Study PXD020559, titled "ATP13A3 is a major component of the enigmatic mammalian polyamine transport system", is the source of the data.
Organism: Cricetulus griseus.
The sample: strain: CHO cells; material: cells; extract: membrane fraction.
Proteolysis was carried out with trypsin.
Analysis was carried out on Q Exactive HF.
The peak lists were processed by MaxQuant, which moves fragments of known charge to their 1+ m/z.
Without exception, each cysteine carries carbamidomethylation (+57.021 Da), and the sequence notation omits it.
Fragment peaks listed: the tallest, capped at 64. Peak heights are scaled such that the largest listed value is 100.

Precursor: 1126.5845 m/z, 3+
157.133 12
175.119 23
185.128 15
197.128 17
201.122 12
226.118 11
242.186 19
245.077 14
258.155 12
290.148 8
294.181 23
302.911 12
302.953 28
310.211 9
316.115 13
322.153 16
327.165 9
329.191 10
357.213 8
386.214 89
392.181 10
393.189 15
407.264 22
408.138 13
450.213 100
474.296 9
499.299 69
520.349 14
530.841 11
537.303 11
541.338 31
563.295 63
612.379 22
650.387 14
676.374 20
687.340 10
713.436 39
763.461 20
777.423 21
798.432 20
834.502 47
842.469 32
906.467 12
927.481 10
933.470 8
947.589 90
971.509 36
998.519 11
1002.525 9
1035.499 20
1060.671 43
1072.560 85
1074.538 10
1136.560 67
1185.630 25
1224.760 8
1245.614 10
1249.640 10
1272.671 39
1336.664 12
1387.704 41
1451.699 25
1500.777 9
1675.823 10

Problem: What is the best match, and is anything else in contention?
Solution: AILKDPPVILYDEATSSLDSITEETILGAM[Oxidation]R (firm)

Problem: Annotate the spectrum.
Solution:
a_2 157.133
y_1 175.119
b_2 185.128
PV internal 197.128
SL internal 201.122
LK internal 242.186
DE internal 245.077
y_2-CH4SO 258.155
PPV internal 294.181
PVI internal 310.211
DEA internal 316.115
y_2 322.153
y_3-CH4SO 329.191
LKD internal 357.213
y_4-CH4SO 386.214
LYD internal 392.181
y_3 393.189
PPVI internal 407.264
YDE internal 408.138
y_4 450.213
b_9²⁺ 474.296
y_5-CH4SO 499.299
PPVIL internal 520.349
b_10²⁺ 530.841
b_5 541.338
y_5 563.295
b_11²⁺ 612.379
y_6 676.374
y_7 777.423
b_8 834.502
y_8-CH4SO 842.469
y_8 906.467
b_9 947.589
y_9-CH4SO 971.509
y_9 1035.499
b_10 1060.671
y_10-CH4SO 1072.560
y_10 1136.560
y_11 1249.640
y_12-CH4SO 1272.671
y_12 1336.664
y_13-CH4SO 1387.704
y_13 1451.699
y_14-CH4SO 1500.777